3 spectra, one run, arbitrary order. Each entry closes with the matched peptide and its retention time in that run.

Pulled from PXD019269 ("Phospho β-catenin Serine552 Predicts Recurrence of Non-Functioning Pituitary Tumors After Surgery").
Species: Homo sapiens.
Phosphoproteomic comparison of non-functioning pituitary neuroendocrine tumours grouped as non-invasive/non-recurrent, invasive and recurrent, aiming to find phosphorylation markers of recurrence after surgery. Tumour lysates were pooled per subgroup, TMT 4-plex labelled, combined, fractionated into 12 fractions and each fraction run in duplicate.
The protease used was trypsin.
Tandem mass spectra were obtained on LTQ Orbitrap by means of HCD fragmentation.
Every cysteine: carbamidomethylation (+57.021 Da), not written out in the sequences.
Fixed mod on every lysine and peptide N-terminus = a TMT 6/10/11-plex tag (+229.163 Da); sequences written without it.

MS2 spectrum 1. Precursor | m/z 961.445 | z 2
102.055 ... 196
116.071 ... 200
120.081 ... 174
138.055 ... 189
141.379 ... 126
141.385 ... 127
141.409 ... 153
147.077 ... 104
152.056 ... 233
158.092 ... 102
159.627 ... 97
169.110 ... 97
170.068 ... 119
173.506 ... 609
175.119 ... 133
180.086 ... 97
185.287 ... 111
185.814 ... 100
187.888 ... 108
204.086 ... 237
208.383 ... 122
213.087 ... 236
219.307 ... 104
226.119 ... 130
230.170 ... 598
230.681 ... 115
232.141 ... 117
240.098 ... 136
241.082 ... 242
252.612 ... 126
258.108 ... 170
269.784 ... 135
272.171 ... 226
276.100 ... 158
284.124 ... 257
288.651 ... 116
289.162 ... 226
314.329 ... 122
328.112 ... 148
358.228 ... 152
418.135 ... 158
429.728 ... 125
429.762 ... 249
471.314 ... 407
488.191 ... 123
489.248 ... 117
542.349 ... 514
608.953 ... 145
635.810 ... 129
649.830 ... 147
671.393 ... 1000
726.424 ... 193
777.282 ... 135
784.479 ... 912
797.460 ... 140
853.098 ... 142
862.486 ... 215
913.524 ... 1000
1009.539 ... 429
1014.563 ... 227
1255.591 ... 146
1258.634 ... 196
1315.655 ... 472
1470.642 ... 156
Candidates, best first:
#1 QLAELETEDGM[+15.9949]QESP [99%]
Fragment matches:
102.055 ... 196 imm E
116.071 ... 200 y1
120.081 ... 174 unassigned
138.055 ... 189 unassigned
141.379 ... 126 unassigned
141.385 ... 127 unassigned
141.409 ... 153 unassigned
147.077 ... 104 unassigned
152.056 ... 233 unassigned
158.092 ... 102 unassigned
159.627 ... 97 unassigned
169.110 ... 97 unassigned
170.068 ... 119 unassigned
173.506 ... 609 unassigned
175.119 ... 133 unassigned
180.086 ... 97 unassigned
185.287 ... 111 unassigned
185.814 ... 100 unassigned
187.888 ... 108 unassigned
204.086 ... 237 unassigned
208.383 ... 122 unassigned
213.087 ... 236 unassigned
219.307 ... 104 unassigned
226.119 ... 130 unassigned
230.170 ... 598 intact tag
230.681 ... 115 unassigned
232.141 ... 117 unassigned
240.098 ... 136 unassigned
241.082 ... 242 unassigned
252.612 ... 126 unassigned
258.108 ... 170 unassigned
269.784 ... 135 unassigned
272.171 ... 226 unassigned
276.100 ... 158 unassigned
284.124 ... 257 unassigned
288.651 ... 116 unassigned
289.162 ... 226 unassigned
314.329 ... 122 unassigned
328.112 ... 148 unassigned
358.228 ... 152 b1
418.135 ... 158 unassigned
429.728 ... 125 unassigned
429.762 ... 249 unassigned
471.314 ... 407 b2
488.191 ... 123 unassigned
489.248 ... 117 unassigned
542.349 ... 514 b3
608.953 ... 145 unassigned
635.810 ... 129 unassigned
649.830 ... 147 unassigned
671.393 ... 1000 b4
726.424 ... 193 unassigned
777.282 ... 135 unassigned
784.479 ... 912 b5
797.460 ... 140 unassigned
853.098 ... 142 unassigned
862.486 ... 215 unassigned
913.524 ... 1000 b6
1009.539 ... 429 unassigned
1014.563 ... 227 b7
1255.591 ... 146 unassigned
1258.634 ... 196 b9
1315.655 ... 472 b10
1470.642 ... 156 unassigned
RT (min): 42.9

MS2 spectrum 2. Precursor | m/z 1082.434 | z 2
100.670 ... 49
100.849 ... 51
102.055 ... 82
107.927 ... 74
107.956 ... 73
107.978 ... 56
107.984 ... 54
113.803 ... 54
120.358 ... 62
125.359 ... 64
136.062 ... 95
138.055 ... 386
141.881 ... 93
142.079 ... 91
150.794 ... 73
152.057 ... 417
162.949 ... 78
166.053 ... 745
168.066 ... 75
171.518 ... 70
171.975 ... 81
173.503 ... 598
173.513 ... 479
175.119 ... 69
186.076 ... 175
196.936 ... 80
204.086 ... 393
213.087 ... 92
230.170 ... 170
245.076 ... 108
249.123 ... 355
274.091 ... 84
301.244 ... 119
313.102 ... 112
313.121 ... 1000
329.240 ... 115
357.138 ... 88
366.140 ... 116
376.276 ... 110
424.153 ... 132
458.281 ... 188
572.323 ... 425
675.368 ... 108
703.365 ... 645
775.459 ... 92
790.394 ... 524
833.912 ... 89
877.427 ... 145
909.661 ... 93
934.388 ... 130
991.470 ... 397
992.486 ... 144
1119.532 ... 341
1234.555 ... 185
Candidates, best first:
#1 VENMSSNQDGNDSDEFM[+15.9949] [99%]
Fragment matches:
100.670 ... 49 unassigned
100.849 ... 51 unassigned
102.055 ... 82 imm E
107.927 ... 74 unassigned
107.956 ... 73 unassigned
107.978 ... 56 unassigned
107.984 ... 54 unassigned
113.803 ... 54 unassigned
120.358 ... 62 unassigned
125.359 ... 64 unassigned
136.062 ... 95 unassigned
138.055 ... 386 unassigned
141.881 ... 93 unassigned
142.079 ... 91 unassigned
150.794 ... 73 unassigned
152.057 ... 417 unassigned
162.949 ... 78 unassigned
166.053 ... 745 y1
168.066 ... 75 unassigned
171.518 ... 70 unassigned
171.975 ... 81 unassigned
173.503 ... 598 unassigned
173.513 ... 479 unassigned
175.119 ... 69 unassigned
186.076 ... 175 unassigned
196.936 ... 80 unassigned
204.086 ... 393 unassigned
213.087 ... 92 unassigned
230.170 ... 170 intact tag
245.076 ... 108 int. DE
249.123 ... 355 y2-CH4SO
274.091 ... 84 unassigned
301.244 ... 119 a1
313.102 ... 112 unassigned
313.121 ... 1000 y2
329.240 ... 115 b1
357.138 ... 88 unassigned
366.140 ... 116 unassigned
376.276 ... 110 unassigned
424.153 ... 132 y3-H2O
458.281 ... 188 b2
572.323 ... 425 b3
675.368 ... 108 a4
703.365 ... 645 b4
775.459 ... 92 unassigned
790.394 ... 524 b5
833.912 ... 89 unassigned
877.427 ... 145 b6
909.661 ... 93 unassigned
934.388 ... 130 unassigned
991.470 ... 397 b7
992.486 ... 144 unassigned
1119.532 ... 341 b8
1234.555 ... 185 b9
RT (min): 36.4

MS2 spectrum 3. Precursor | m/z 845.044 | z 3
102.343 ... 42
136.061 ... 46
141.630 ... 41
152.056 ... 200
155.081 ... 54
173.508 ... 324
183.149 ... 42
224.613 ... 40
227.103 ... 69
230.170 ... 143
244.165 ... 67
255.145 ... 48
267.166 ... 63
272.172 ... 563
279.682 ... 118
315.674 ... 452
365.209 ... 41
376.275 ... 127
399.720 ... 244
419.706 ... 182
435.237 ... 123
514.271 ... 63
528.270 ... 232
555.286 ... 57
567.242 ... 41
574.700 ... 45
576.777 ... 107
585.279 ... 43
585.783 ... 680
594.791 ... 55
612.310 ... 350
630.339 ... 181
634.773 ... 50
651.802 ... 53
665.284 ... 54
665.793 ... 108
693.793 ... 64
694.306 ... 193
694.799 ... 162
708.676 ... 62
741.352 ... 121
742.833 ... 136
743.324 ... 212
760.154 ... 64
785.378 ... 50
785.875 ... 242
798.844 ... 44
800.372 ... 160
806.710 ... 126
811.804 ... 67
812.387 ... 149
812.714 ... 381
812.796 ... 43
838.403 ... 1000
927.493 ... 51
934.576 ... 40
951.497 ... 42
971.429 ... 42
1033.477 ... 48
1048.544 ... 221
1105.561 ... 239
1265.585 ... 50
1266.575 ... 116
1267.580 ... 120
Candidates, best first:
#1 REDVS[+79.9663]AGEDCGPLPEGGPEPR [99%]
Fragment matches:
102.343 ... 42 unassigned
136.061 ... 46 unassigned
141.630 ... 41 unassigned
152.056 ... 200 unassigned
155.081 ... 54 int. GP
173.508 ... 324 unassigned
183.149 ... 42 unassigned
224.613 ... 40 unassigned
227.103 ... 69 int. PE
230.170 ... 143 intact tag
244.165 ... 67 unassigned
255.145 ... 48 y2-NH3
267.166 ... 63 unassigned
272.172 ... 563 y2
279.682 ... 118 unassigned
315.674 ... 452 b3^2
365.209 ... 41 b4^2
376.275 ... 127 unassigned
399.720 ... 244 b5-H3PO4^2
419.706 ... 182 y8^2
435.237 ... 123 b6-H3PO4^2
514.271 ... 63 unassigned
528.270 ... 232 b8-H3PO4^2
555.286 ... 57 y5
567.242 ... 41 int. PEGGPE
574.700 ... 45 unassigned
576.777 ... 107 unassigned
585.279 ... 43 unassigned
585.783 ... 680 b9-H3PO4^2
594.791 ... 55 unassigned
612.310 ... 350 y6
630.339 ... 181 b3
634.773 ... 50 b9^2
651.802 ... 53 unassigned
665.284 ... 54 unassigned
665.793 ... 108 b10-H3PO4^2
693.793 ... 64 unassigned
694.306 ... 193 b11-H3PO4^2
694.799 ... 162 unassigned
708.676 ... 62 unassigned
741.352 ... 121 y7
742.833 ... 136 b12-H3PO4^2
743.324 ... 212 unassigned
760.154 ... 64 unassigned
785.378 ... 50 unassigned
785.875 ... 242 unassigned
798.844 ... 44 unassigned
800.372 ... 160 unassigned
806.710 ... 126 unassigned
811.804 ... 67 unassigned
812.387 ... 149 precursor-H3PO4^3
812.714 ... 381 precursor-H3PO4^3 M+1
812.796 ... 43 unassigned
838.403 ... 1000 y8
927.493 ... 51 unassigned
934.576 ... 40 unassigned
951.497 ... 42 y9
971.429 ... 42 unassigned
1033.477 ... 48 unassigned
1048.544 ... 221 y10
1105.561 ... 239 y11
1265.585 ... 50 y12
1266.575 ... 116 unassigned
1267.580 ... 120 unassigned
RT (min): 32.5